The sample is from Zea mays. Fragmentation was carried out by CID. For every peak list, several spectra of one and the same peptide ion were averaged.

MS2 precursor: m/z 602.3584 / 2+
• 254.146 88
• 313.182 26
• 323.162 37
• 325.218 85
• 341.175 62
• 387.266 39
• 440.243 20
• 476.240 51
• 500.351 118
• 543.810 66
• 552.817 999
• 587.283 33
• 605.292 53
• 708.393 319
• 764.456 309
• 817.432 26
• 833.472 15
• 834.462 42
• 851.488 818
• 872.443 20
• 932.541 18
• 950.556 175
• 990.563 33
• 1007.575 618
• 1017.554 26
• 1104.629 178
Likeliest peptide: VPGVSYTIVLR
Certainty: 99%
Calculated mass: 1202.7023 Da
Share of listed intensity explained: 85%
Bond coverage: 7 of 10
What each peak is: 254.146: b3; 341.175: internal-PGVS; 387.266: y3; 440.243: b5; 500.351: y4; 543.810: y10-H2O++; 552.817: y10++; 605.292: internal-PGVSYT; 764.456: y6; 817.432: b8; 833.472: y7-H2O; 834.462: y7-NH3; 851.488: y7; 932.541: y8-H2O; 950.556: y8; 1007.575: y9; 1104.629: y10